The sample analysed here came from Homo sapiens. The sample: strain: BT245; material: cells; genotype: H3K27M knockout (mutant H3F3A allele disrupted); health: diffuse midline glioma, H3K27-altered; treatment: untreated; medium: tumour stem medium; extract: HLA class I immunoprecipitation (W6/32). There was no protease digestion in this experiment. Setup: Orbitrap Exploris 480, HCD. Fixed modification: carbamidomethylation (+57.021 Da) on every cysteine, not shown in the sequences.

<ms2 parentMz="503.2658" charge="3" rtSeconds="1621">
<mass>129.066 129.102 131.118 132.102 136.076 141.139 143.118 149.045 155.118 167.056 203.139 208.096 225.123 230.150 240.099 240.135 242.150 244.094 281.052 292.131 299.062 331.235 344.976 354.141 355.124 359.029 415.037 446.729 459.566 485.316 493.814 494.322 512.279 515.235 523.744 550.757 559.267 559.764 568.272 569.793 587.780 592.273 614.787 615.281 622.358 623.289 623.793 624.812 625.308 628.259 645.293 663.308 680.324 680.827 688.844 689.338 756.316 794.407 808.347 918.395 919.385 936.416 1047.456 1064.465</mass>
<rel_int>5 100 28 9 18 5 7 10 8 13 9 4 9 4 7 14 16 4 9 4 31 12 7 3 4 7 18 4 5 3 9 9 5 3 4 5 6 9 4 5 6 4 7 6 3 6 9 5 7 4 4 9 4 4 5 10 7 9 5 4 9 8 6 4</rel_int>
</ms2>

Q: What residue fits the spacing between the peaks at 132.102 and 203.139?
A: The gap comes to 71.037. The residue that fits is alanine (A), residue mass 71.037.

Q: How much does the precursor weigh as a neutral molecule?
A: With 1.00728 as the proton mass, (m/z − 1.00728) × 3 = 1506.776 Da.

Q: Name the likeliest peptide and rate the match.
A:
1) IQQDTKGDYQKAL, confident, 99%

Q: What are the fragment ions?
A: 132.10 (y(1)); 136.08 (imm. Y); 203.14 (y(2)); 225.12 (b(2)-17); 230.15 (y(4)^2); 242.15 (b(2)); 331.24 (y(3)); 512.28 (y(9)^2); 568.27 (b(5)-18); 569.79 (y(10)^2); 622.36 (y(5)); 624.81 (y(11)-18^2); 625.31 (y(11)-17^2); 688.84 (b(12)^2); 689.34 (y(12)-17^2); 794.41 (y(7))